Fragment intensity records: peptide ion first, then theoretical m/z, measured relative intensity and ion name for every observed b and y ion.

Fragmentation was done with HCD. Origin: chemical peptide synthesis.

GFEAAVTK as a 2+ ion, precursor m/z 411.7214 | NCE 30
BEGIN PEAKS
147.113 ... 13 y(1)
205.097 ... 42 b(2)
248.160 ... 70 y(2)
334.140 ... 4 b(3)
347.229 ... 21 y(3)
383.211 ... 2 y(7)^2+
418.266 ... 20 y(4)
489.303 ... 51 y(5)
618.346 ... 100 y(6)
END PEAKS

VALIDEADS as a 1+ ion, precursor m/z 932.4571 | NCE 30
BEGIN PEAKS
171.113 ... 29 b(2)
221.077 ... 4 y(2)
284.197 ... 100 b(3)
292.114 ... 4 y(3)
397.281 ... 10 b(4)
421.157 ... 3 y(4)
512.308 ... 11 b(5)
536.183 ... 4 y(5)
641.350 ... 6 b(6)
649.268 ... 3 y(6)
712.388 ... 3 b(7)
762.352 ... 3 y(7)
827.415 ... 3 b(8)
END PEAKS

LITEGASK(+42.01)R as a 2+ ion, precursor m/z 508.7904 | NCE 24
BEGIN PEAKS
175.119 ... 2 y(1)
227.175 ... 33 b(2)
328.223 ... 8 b(3)
395.706 ... 24 y(7)^2+
432.257 ... 6 y(3)
452.248 ... 3 y(8)^2+
457.266 ... 3 b(4)
503.294 ... 6 y(4)
560.315 ... 35 y(5)
689.358 ... 19 y(6)
790.405 ... 100 y(7)
903.489 ... 3 y(8)
END PEAKS